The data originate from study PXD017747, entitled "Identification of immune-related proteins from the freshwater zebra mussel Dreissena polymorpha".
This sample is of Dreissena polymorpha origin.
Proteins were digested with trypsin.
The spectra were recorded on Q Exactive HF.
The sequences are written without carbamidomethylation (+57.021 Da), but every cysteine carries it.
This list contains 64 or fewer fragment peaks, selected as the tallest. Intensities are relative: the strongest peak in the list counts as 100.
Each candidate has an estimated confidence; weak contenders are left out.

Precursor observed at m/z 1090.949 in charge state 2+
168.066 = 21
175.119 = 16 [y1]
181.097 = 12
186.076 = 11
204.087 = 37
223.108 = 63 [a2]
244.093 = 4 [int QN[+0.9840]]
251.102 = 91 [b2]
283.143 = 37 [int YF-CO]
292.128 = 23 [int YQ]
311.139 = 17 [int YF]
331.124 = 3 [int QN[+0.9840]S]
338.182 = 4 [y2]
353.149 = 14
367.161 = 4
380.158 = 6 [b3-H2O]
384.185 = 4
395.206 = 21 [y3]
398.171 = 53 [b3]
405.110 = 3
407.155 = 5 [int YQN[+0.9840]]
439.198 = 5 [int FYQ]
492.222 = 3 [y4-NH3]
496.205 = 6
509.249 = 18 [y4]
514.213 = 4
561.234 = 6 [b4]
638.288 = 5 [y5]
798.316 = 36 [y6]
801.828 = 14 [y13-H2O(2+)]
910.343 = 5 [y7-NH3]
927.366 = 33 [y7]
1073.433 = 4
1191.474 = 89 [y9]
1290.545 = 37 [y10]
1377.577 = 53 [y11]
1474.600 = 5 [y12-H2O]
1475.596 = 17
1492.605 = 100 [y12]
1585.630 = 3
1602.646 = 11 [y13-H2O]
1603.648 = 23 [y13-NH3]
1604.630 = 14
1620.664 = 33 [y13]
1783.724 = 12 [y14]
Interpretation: SYFYQN[+0.9840]SVTYECENGYR
Estimated probability: 0.99
Modified residues: deamidation on N6; Formula: C96H129N23O34S; Bonds covered: 14 of 16; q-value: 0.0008; Taxon: Dreissena polymorpha; Observed mass: 2179.883 Da; Order taken from the database: S1-Y2, T9-Y10